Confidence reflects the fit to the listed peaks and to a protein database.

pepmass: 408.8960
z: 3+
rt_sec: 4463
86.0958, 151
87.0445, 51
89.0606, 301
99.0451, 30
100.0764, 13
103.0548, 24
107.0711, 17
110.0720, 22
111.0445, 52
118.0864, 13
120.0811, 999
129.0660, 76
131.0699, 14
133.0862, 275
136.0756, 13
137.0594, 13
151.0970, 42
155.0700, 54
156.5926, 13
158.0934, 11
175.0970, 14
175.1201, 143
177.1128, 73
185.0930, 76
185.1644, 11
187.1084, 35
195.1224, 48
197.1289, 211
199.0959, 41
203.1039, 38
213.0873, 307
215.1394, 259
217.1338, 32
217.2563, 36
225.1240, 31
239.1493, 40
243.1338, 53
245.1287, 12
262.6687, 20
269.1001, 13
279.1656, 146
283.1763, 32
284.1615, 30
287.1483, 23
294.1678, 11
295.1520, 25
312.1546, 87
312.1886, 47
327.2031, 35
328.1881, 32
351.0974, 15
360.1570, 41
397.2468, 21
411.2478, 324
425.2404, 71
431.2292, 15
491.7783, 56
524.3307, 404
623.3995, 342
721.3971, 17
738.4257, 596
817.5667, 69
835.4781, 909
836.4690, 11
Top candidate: EIFPDVLVHR (0.99)
Share of listed intensity explained: 74%
Bond coverage: 8 of 9
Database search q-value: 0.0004
Protein's organism: Homo sapiens
Order not shown by the fragments: E1-I2
Assigned peaks: 175.1201 is y1, 156.5926 is y2 2+, 411.2478 is y3, 524.3307 is y4, 262.6687 is y4 2+, 623.3995 is y5, 738.4257 is y6, 835.4781 is y7, 279.1656 is y7 3+, 491.7783 is y8 2+, 328.1881 is y8 3+, 243.1338 is b2, 158.0934 is y1-NH3, 294.1678 is y2-H2O, 295.1520 is y2-NH3, 721.3971 is y6-NH3, 225.1240 is b2-H2O, 215.1394 is a2, 185.0930 is internal-PD-CO, 213.0873 is internal-PD, 217.1338 is internal-FP-CO, 245.1287 is internal-FP, 312.1546 is internal-PDV, 360.1570 is internal-FPD, 425.2404 is internal-PDVL, 86.0958 is imm L/I, 110.0720 is imm H, 120.0811 is imm F

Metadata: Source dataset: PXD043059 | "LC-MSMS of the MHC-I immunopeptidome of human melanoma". Taxon: Homo sapiens. The sample: extract: MHC class I immunoprecipitated peptides. The spectra come from peptides that were not subjected to protease digestion. These spectra were measured on orbitrap.